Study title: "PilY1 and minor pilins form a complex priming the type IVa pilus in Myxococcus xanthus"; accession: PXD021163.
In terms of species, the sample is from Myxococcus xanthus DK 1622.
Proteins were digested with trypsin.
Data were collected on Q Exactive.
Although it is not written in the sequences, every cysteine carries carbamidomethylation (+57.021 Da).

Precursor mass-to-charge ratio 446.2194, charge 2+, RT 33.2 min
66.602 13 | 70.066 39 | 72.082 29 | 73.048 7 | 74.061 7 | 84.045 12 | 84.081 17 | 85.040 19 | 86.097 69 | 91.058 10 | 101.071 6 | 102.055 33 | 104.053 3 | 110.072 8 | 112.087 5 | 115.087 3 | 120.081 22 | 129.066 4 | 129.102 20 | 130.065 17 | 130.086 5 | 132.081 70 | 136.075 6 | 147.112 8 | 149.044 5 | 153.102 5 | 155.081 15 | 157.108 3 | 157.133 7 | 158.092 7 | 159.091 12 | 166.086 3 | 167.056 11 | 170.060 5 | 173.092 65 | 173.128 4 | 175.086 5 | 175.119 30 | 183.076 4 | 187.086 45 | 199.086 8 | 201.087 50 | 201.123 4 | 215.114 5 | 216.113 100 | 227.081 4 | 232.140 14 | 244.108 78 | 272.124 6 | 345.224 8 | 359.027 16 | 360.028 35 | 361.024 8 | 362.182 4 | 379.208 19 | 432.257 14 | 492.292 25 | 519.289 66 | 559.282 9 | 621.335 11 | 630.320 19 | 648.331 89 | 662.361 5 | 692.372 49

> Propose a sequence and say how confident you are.
GWESSLGR
Est. probability: 0.99

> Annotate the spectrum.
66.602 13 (?) | 70.066 39 (?) | 72.082 29 (?) | 73.048 7 (?) | 74.061 7 (?) | 84.045 12 (immonium E-H2O) | 84.081 17 (?) | 85.040 19 (?) | 86.097 69 (immonium L/I) | 91.058 10 (?) | 101.071 6 (?) | 102.055 33 (immonium E) | 104.053 3 (?) | 110.072 8 (?) | 112.087 5 (immonium R-NH3) | 115.087 3 (?) | 120.081 22 (?) | 129.066 4 (?) | 129.102 20 (?) | 130.065 17 (?) | 130.086 5 (?) | 132.081 70 (?) | 136.075 6 (?) | 147.112 8 (?) | 149.044 5 (?) | 153.102 5 (?) | 155.081 15 (?) | 157.108 3 (y1-H2O) | 157.133 7 (?) | 158.092 7 (y1-NH3) | 159.091 12 (immonium W) | 166.086 3 (?) | 167.056 11 (?) | 170.060 5 (?) | 173.092 65 (?) | 173.128 4 (?) | 175.086 5 (?) | 175.119 30 (y1) | 183.076 4 (?) | 187.086 45 (?) | 199.086 8 (?) | 201.087 50 (?) | 201.123 4 (?) | 215.114 5 (y2-NH3) | 216.113 100 (a2) | 227.081 4 (?) | 232.140 14 (y2) | 244.108 78 (b2) | 272.124 6 (?) | 345.224 8 (y3) | 359.027 16 (?) | 360.028 35 (?) | 361.024 8 (?) | 362.182 4 (?) | 379.208 19 (?) | 432.257 14 (y4) | 492.292 25 (?) | 519.289 66 (y5) | 559.282 9 (?) | 621.335 11 (?) | 630.320 19 (y6-H2O) | 648.331 89 (y6) | 662.361 5 (?) | 692.372 49 (?)

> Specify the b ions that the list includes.
b2.